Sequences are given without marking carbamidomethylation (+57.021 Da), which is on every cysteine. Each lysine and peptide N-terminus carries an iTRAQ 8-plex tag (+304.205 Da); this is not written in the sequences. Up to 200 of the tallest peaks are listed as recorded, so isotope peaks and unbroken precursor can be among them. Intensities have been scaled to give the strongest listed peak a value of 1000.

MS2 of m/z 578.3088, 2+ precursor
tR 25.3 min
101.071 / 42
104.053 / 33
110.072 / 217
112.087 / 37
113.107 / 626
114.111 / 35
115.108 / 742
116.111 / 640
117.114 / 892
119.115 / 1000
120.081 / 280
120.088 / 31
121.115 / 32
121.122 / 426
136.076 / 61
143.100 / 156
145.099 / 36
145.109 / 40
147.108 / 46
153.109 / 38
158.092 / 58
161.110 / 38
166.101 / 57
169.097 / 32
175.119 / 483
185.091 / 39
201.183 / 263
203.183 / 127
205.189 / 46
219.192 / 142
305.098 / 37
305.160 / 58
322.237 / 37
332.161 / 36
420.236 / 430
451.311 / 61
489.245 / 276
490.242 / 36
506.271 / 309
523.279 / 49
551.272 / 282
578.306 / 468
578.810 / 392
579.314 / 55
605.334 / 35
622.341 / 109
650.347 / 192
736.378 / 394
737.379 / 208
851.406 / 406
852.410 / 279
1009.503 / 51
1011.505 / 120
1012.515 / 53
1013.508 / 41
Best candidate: DMVPSFR
Certainty: very likely
Molecular formula: C44[13C]7H82N13[15N]O14S
Explained intensity: 75%
Order not fixed by the main ion series: P4-F6
Explained peaks:
104.053: immonium M
112.087: immonium R-NH3
113.107: reporter ion
114.111: reporter ion
115.108: reporter ion
116.111: reporter ion
117.114: reporter ion
119.115: reporter ion
121.115: reporter ion
121.122: reporter ion
158.092: y(1)-NH3
175.119: y(1)
185.091: int PS
305.160: y(2)-NH3
332.161: int PSF
420.236: b(1)
489.245: y(4)-NH3
506.271: y(4)
523.279: a(2)
551.272: b(2)
578.306: prec(2+)
578.810: prec(2+) M+1
579.314: prec(2+) M+2
605.334: y(5)
622.341: a(3)
650.347: b(3)
736.378: y(6)
737.379: y(6) M+1

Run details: The peptides result from digestion with trypsin. Source instrument: Q Exactive.